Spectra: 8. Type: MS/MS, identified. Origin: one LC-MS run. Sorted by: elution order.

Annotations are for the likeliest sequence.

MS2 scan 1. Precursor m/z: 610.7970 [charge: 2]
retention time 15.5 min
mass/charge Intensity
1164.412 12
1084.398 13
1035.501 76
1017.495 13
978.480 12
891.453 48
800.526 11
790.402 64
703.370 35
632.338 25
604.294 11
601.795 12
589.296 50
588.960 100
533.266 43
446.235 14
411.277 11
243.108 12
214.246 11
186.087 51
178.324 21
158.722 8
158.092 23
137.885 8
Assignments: y11 1035.501; y8 790.402; b2 186.087; y9 891.453; y5 533.266; y7 703.370; y6 632.338; a2 158.092; y4 446.235; y11-18 1017.495; b3 243.108; parent-18^2 601.795; y10 978.480
Candidate: NAGSTSAVSSPSR, 0.99
Elemental formula: C47H81N17O21 | Precursor error: +0.1 ppm | Explained intensity: 63% | Backbone bonds with an ion: 8 of 12 | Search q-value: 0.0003 | Species: Rhodotorula toruloides | Observed mass: 1219.579 Da

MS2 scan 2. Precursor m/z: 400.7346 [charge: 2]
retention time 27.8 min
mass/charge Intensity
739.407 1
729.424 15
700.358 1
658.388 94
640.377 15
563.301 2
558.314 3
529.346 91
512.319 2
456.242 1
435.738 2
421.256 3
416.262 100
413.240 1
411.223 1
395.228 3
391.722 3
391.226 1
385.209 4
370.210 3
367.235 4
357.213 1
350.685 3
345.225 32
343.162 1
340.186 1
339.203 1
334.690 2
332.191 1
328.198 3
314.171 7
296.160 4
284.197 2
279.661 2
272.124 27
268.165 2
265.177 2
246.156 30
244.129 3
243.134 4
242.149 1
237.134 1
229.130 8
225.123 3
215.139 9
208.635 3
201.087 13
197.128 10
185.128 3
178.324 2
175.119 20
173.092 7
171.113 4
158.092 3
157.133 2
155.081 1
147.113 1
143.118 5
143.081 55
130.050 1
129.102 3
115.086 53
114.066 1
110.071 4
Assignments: y4 416.262; y6 658.388; y5 529.346; b2 143.081; a2 115.086; y3 345.225; y2 246.156; b3 272.124; y1 175.119; y6-18 640.377; y7 729.424; int. AE 201.087; int. EL-28 215.139; y2-17 229.130; int. AEL 314.171; int. AE-28 173.092; int. AV-28 143.118; int. EL 243.134; b4 385.209; int. AEL-18 296.160; int. AV 171.113; y4^2 208.635; y1-17 158.092; int. EL-18 225.123; a3 244.129; y3-17 328.198; int. LA 185.128; y5-17 512.319; int. LAV 284.197; y5^2 265.177; int. LA-28 157.133; a4 357.213; int. AVA 242.149; int. ELAV 413.240; b5 456.242
Candidate: AAELAVAR, 0.99
Elemental formula: C34H61N11O11 | Precursor error: -0.7 ppm | Explained intensity: 91% | Backbone bonds with an ion: 7 of 7 | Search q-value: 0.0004 | Observed mass: 799.455 Da

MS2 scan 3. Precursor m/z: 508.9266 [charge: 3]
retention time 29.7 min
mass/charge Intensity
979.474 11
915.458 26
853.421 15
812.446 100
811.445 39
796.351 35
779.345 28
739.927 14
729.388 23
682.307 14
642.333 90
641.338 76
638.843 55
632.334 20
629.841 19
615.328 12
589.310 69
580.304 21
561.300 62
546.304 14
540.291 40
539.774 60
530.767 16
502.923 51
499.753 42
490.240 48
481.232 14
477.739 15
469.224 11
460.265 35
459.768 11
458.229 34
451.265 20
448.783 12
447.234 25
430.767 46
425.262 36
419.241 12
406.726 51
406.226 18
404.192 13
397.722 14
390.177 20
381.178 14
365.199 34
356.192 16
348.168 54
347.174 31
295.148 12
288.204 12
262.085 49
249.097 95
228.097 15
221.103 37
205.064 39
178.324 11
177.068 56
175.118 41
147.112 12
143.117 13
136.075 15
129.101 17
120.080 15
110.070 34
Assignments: b2 249.097; y10^2 589.310; b10^2 561.300; y9^2 539.774; y11^2 638.843; b3 348.168; parent-18^3 502.923; y8^2 490.240; y1 175.118; a2 221.103; Imm-H 110.070; b7-17^2 365.199; y6 779.345; b4 447.234; b7-17 729.388; y10-18^2 580.304; y6^2 390.177; y11-18^2 629.841; y9-18^2 530.767; y8-18^2 481.232; b5 546.304; y6-18^2 381.178; y3 404.192; a4 419.241; b6-18 615.328; y8 979.474
Candidate: [Gln->pyro-Glu]-QHVVVSLHTHNDR, 0.99
Elemental formula: C65H101N23O20 | Precursor error: -0.9 ppm | Explained intensity: 44% | Backbone bonds with an ion: 7 of 12 | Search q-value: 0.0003 | Observed mass: 1523.758 Da

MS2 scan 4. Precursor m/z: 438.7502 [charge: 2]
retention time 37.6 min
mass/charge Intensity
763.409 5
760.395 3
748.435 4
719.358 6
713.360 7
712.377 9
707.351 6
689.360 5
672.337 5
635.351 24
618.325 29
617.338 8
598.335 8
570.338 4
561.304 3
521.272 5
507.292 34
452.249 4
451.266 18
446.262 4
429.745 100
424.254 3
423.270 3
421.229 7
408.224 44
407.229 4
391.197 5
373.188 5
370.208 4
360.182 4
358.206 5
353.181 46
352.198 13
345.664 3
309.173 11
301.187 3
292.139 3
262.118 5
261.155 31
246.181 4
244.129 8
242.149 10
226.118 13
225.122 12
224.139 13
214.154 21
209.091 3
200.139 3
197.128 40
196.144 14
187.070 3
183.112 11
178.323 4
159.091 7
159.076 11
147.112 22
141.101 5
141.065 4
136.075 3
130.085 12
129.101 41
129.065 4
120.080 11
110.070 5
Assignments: parent-18^2 429.745; b3-17 353.181; y3 408.224; y1-18 129.101; y4 507.292; y2 261.155; y5-17 618.325; y5 635.351; y1 147.112; a2 214.154; b4-18 451.266; b3-18 352.198; b2-18 224.139; y1-17 130.085; b2-17 225.122; Imm-F 120.080; b2 242.149; b6-18 712.377; y2-17 244.129; b5-18 598.335; b6-17 713.360; int. FN 262.118; y3-17 391.197; y6 748.435; b4-17 452.249; b3 370.208
Candidate: QLQVFNK, 0.99
Elemental formula: C40H65N11O11 | Precursor error: -0.7 ppm | Explained intensity: 69% | Backbone bonds with an ion: 6 of 6 | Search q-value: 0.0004 | Observed mass: 875.486 Da

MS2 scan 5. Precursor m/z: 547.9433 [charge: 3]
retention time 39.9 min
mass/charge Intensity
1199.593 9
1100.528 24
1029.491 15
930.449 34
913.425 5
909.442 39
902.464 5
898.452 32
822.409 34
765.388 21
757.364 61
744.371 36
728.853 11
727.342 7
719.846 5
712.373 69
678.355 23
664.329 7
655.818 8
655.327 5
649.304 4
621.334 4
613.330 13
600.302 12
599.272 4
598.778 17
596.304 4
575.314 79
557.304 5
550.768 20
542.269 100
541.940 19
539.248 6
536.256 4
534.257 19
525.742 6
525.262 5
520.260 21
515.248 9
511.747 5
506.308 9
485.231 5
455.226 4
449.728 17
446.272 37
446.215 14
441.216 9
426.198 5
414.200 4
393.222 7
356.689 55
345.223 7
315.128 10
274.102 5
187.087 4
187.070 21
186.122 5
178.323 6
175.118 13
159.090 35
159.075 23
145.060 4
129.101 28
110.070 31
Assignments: parent-17^3 542.269; y5 575.314; y6 712.373; y13^2 757.364; y6^2 356.689; y4 446.272; b7 744.371; Imm-W 159.090; b8 930.449; y7 898.452; Imm-H 110.070; y9 1100.528; int. TG 159.075; y9^2 550.768; parent-18^3 541.940; b9^2 534.257; y7^2 449.728; b10^2 598.778; y8 1029.491; y1 175.118; b6 613.330; y10^2 600.302; y12^2 728.853; int. GEQ 315.128; y8^2 515.248; y7-17^2 441.216; y10 1199.593; y11-17^2 655.818; y3 345.223; y11^2 664.329; b7-17 727.342; b9-17^2 525.742; y5-18 557.304; y11-18^2 655.327; b2 186.122; b5-17 525.262; b4-17 426.198; y12-18^2 719.846; b8-17 913.425; int. GEQV 414.200; b11^2 649.304; b6-17 596.304
Candidate: KGEQVAMWHETGLR, 0.99
Elemental formula: C71H112N22O21S | Precursor error: -0.8 ppm | Explained intensity: 77% | Backbone bonds with an ion: 12 of 13 | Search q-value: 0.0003 | Observed mass: 1640.808 Da
Further peaks fit a co-eluting peptide: DASGSGDLAFR (2+), giving b2 187.070; b3 274.102; y3 393.222; y4 506.308; y5 621.334; y6 678.355; y7 765.388; y8 822.409; y9 909.442

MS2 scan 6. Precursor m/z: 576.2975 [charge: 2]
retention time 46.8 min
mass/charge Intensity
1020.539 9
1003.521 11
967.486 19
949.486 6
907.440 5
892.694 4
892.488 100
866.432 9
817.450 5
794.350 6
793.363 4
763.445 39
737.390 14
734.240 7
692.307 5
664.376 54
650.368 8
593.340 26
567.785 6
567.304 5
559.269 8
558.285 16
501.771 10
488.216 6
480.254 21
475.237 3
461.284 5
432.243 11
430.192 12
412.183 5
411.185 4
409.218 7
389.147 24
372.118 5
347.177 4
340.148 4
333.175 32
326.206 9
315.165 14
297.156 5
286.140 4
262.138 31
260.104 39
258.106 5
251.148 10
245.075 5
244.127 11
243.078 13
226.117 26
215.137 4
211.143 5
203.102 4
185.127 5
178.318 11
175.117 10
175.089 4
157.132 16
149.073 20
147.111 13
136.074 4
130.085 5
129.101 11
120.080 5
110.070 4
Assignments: y8 892.488; y6 664.376; b2 260.104; y7 763.445; y5 593.340; b3 389.147; y4 480.254; int. AL-28 157.132; b2-17 243.078; y9-17 1003.521; y9-18^2 501.771; y1 175.117; y9 1020.539; y3 409.218; parent-17^2 567.785; b4 488.216; int. QE 258.106; int. AL 185.127; b3-17 372.118; Imm-Y 136.074
Candidate: MQEVALAYAR, 0.99
Elemental formula: C50H82N14O15S | Precursor error: -0.0 ppm | Explained intensity: 51% | Backbone bonds with an ion: 8 of 9 | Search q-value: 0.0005 | Observed mass: 1150.580 Da

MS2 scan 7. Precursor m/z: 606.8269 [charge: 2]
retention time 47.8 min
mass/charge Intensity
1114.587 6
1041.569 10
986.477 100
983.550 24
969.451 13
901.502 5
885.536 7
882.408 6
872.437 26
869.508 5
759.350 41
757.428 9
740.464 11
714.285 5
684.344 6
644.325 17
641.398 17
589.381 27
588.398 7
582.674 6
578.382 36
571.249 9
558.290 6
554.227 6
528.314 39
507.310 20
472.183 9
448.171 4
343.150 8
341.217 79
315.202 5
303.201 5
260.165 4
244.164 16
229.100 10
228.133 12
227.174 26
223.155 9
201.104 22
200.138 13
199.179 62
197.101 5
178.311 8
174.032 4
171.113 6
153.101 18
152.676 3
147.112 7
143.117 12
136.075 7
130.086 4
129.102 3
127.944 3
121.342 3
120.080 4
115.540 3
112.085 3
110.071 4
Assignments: y9 986.477; b3 341.217; a2 199.179; y7 759.350; b2 227.174; b8 872.437; y6 644.325; y2 244.164; int. LN-28 200.138; y9-17 969.451; int. LN 228.133; y1 147.112; y1-17 130.086; y1-18 129.102
Candidate: LLNLDSSEPPK, 0.99
Elemental formula: C53H89N13O19 | Precursor error: -0.4 ppm | Explained intensity: 49% | Backbone bonds with an ion: 7 of 10 | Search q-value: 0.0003 | Observed mass: 1211.639 Da

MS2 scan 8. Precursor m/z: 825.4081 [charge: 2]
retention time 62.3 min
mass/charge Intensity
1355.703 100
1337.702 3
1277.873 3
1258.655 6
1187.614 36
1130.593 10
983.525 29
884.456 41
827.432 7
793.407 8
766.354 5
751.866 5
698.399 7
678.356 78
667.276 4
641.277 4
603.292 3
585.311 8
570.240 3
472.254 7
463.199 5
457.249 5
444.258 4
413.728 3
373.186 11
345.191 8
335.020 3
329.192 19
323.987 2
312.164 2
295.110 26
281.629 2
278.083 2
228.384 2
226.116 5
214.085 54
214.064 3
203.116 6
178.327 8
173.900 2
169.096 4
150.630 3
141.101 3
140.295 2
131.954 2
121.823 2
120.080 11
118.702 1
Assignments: y13 1355.703; y13^2 678.356; y8 884.456; y11 1187.614; y9 983.525; b2 295.110; y3 329.192; Imm-F 120.080; int. PAGF 373.186; y10 1130.593; parent-64^2 793.407; y5 585.311; y7 827.432; int. PAGFV 472.254; y6 698.399; y12 1258.655; b4 463.199; y14^2 751.866; int. QP 226.116; b7 766.354; y4 457.249; int. PA 169.096; int. PA-28 141.101; y13-18 1337.702; b6-64 603.292; y3-17 312.164
Candidate: FM[Oxidation]PAGFVGEIQQPGR, 0.99
Elemental formula: C74H112N20O21S | Precursor error: -0.9 ppm | Explained intensity: 78% | Backbone bonds with an ion: 12 of 14 | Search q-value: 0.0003 | Species: Rhodotorula toruloides | Observed mass: 1648.802 Da

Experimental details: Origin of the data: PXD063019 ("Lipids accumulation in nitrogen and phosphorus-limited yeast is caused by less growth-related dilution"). Species listed for the study: Yarrowia lipolytica and Rhodotorula toruloides. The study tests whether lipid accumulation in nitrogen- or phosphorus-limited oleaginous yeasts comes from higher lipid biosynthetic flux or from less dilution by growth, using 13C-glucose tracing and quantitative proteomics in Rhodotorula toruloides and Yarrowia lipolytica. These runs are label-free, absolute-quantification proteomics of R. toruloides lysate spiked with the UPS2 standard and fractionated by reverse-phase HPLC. The sample: strain: IFO0880; material: cells; method: label-free data-dependent acquisition, Orbitrap Fusion Lumos. Digestion: trypsin. Acquired with HCD fragmentation.